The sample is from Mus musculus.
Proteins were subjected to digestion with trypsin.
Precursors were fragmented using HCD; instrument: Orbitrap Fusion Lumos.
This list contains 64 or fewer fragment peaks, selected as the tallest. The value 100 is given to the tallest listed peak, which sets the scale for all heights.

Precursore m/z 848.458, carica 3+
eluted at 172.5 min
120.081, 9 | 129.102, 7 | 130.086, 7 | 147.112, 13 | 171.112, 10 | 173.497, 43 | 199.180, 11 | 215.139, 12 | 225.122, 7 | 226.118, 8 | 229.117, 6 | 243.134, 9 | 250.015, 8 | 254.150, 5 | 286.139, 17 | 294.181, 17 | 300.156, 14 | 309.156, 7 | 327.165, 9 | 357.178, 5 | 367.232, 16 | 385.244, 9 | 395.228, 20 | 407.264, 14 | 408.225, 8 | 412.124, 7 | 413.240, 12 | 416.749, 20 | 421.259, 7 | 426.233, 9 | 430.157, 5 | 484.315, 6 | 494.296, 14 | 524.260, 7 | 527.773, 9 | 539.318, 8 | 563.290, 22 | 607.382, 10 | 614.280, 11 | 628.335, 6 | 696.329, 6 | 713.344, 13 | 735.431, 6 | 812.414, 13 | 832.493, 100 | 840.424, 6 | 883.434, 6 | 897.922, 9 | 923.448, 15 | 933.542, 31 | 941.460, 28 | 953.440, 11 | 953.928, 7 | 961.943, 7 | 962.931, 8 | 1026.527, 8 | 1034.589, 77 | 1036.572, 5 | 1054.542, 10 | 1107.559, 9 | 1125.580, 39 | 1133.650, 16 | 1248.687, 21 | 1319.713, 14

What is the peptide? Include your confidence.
{"ELGLVDGQELAVADVTTPQTVLFK": "very strong, 99%"}

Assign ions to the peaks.
120.081 immonium F | 129.102 y(1)-H2O | 130.086 y(1)-NH3 | 147.112 y(1) | 171.112 int(LG) | 215.139 a(2) | 225.122 b(2)-H2O | 226.118 int(PQ) | 243.134 b(2) | 286.139 int(VAD) | 294.181 y(2) | 300.156 b(3) | 309.156 int(TPQ-H2O) | 327.165 int(TPQ) | 357.178 int(AVAD) | 385.244 a(4) | 395.228 b(4)-H2O | 407.264 y(3) | 413.240 b(4) | 416.749 y(7)++ | 426.233 int(PQTV) | 430.157 int(DGQE) | 494.296 b(5)-H2O | 539.318 int(PQTVL) | 607.382 y(5) | 812.414 b(8) | 832.493 y(7) | 923.448 b(9)-H2O | 933.542 y(8) | 941.460 b(9) | 1034.589 y(9) | 1054.542 b(10) | 1107.559 b(11)-H2O | 1125.580 b(11) | 1133.650 y(10) | 1248.687 y(11) | 1319.713 y(12)

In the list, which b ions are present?
b2, b3, b4, b8, b9, b10 and b11.